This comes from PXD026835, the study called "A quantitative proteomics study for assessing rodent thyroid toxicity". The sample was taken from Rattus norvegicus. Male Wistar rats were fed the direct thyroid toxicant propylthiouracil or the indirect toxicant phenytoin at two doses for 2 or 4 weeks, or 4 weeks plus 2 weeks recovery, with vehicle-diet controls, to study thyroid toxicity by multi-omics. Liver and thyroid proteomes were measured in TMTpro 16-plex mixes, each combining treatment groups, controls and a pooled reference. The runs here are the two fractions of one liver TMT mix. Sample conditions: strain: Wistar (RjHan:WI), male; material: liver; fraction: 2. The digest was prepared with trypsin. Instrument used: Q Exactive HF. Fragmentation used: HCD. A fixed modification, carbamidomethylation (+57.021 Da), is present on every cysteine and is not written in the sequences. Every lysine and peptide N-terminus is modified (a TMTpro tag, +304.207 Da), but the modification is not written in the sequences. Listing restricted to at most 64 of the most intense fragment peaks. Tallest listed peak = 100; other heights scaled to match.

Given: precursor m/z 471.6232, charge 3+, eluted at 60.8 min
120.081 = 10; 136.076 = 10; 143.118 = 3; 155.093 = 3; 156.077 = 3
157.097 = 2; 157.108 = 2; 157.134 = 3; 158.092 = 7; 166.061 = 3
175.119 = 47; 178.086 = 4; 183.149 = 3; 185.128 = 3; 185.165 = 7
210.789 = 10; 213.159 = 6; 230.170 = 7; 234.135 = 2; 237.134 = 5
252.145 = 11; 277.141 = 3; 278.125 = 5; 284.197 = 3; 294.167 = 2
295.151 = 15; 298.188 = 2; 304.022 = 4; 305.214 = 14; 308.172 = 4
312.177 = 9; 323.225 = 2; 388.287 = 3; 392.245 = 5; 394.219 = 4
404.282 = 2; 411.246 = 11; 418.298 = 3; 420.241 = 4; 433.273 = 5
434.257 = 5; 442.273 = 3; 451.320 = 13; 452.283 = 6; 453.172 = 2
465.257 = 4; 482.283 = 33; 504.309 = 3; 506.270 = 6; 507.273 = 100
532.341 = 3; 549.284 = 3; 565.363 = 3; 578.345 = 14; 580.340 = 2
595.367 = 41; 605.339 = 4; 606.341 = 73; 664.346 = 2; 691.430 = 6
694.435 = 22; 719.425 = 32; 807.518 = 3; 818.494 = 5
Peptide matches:
- SDVIVLAVHR (prob. 0.99)
Error: +0.4 ppm
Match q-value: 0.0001
Taxon: Rattus norvegicus
Order taken from the database: none
Interpreted peaks: 175.119 [y1]; 312.177 [y2]; 411.246 [y3]; 482.283 [y4]; 595.367 [y5]; 298.188 [y5++]; 694.435 [y6]; 807.518 [y7]; 392.245 [b1]; 507.273 [b2]; 606.341 [b3]; 719.425 [b4]; 818.494 [b5]; 157.108 [y1-H2O]; 158.092 [y1-NH3]; 294.167 [y2-H2O]; 295.151 [y2-NH3]; 394.219 [y3-NH3]; 465.257 [y4-NH3]; 578.345 [a3]; 691.430 [a4]; 157.134 [int LA-CO]; 185.128 [int LA]; 185.165 [int VI-CO]; 213.159 [int VI]; 237.134 [int VH]; 284.197 [int VLA]; 308.172 [int AVH]; 305.214 [tag ion]